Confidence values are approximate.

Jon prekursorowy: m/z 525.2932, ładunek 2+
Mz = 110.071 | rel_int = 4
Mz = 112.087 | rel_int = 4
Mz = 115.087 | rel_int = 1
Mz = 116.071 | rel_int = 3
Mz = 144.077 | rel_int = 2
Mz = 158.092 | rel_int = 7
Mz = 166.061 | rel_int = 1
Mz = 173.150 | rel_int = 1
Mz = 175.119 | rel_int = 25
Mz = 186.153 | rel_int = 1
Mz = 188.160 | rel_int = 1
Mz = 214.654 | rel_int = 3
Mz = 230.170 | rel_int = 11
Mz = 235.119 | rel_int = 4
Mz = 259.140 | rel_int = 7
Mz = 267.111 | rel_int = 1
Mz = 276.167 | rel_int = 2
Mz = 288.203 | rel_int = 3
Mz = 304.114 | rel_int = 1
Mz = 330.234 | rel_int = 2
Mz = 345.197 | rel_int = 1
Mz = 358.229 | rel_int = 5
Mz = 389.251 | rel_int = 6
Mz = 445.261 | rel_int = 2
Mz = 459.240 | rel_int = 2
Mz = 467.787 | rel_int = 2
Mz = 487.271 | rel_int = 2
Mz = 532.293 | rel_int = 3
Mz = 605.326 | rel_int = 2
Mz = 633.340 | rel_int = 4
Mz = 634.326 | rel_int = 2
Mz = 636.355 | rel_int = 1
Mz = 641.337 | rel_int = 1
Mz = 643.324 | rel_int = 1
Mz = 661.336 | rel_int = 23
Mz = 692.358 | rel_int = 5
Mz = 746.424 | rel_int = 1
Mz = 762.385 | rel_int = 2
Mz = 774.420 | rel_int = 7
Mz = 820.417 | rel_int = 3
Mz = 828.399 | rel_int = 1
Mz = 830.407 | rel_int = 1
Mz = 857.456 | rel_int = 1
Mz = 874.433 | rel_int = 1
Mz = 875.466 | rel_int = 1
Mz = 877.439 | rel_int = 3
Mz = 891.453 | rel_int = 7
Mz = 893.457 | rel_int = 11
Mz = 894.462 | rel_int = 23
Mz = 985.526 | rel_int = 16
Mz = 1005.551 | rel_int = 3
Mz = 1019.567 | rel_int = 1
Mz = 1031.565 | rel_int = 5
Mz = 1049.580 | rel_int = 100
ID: [+229.1629]-QSSEITR
Reliability: secure, 98%
Mods: a TMT 6/10/11-plex tag on the N-terminus; Molecular formula: C40[13C]4H77N12[15N]O16; Error: +0.3 ppm; Matched intensity: 66%; Taxon: Homo sapiens; Observed mass: 1048.572 Da; Order taken from the database: none
Ion assignments: 1049.580: precursor, 175.119: y1, 661.336: b4, 230.170: intact tag, 774.420: b5, 259.140: y2-NH3, 158.092: y1-NH3, 389.251: y3, 692.358: y6, 358.229: b1, 112.087: imm. R-NH3, 633.340: a4, 532.293: b3, 330.234: a1, 276.167: y2, 605.326: y5, 445.261: b2, 746.424: a5, 875.466: b6, 304.114: SSE internal, 643.324: b4-H2O, 857.456: b6-H2O

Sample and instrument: This one is from Homo sapiens. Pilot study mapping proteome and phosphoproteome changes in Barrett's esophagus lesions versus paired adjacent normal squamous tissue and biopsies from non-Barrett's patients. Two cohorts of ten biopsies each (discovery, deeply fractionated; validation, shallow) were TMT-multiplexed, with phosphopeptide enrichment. Recorded for this sample: material: esophageal biopsy; multiplexed: Barrett's esophagus, paired adjacent normal and non-Barrett's control biopsies. Protein cleavage by trypsin. Acquired on Q Exactive HF-X. These are deconvoluted peaks, so an ion of higher charge, the precursor included, can appear at its 1+ m/z.